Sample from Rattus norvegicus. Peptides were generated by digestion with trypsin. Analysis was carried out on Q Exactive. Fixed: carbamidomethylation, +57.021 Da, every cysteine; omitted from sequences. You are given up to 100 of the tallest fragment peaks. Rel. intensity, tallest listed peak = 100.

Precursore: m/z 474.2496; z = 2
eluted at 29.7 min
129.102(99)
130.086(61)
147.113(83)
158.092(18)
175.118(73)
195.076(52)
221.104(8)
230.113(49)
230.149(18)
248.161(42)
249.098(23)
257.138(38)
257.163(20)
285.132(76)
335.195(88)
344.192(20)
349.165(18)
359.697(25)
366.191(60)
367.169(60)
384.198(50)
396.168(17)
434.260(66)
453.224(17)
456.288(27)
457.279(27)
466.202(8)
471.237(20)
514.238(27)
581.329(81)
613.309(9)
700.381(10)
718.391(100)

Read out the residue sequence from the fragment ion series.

The precursor m/z of 474.2496 at charge 2+ translates to a neutral mass of 946.485 Da.

The y-ion series, read from the C-terminus, with a start of 19.018 (water plus a proton):
y1 147.113: +128.095 = K
y2 248.161: +101.048 = T
y3 335.195: +87.034 = S
y4 434.260: +99.065 = V
y5 581.329: +147.069 = F
y6 718.391: +137.062 = H
How far from the last y ion to MH+? 229.10 = possibly Q + T (order not shown)

b series, reading in from the N-terminus, initial value a proton (1.007):
b2 230.113: +229.106 = possibly Q + T (order not shown)
b3 367.169: +137.056 = H
b4 514.238: +147.069 = F
b5 613.309: +99.071 = V
From: last b ion; to: whole peptide (MH+ - H2O); difference: 316.17 = an unresolved gap

Putting the steps together: {229.106}HFVSTK. This is not a full sequence.

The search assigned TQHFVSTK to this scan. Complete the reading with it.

TQ accounts for the 229.106 gap (calc. 229.106).
Whole peptide: calculated 946.487 Da, measured 946.485.

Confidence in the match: 0.99
Assigned peaks: 129.10 y1-H2O, 130.09 y1-NH3, 147.11 y1, 230.11 b2, 230.15 y2-H2O, 248.16 y2, 257.14 internal HF-CO, 285.13 internal HF, 335.20 y3, 349.17 b3-H2O, 359.70 y6++, 367.17 b3, 434.26 y4, 471.24 internal HFVS, 514.24 b4, 581.33 y5, 613.31 b5, 700.38 y6-H2O, 718.39 y6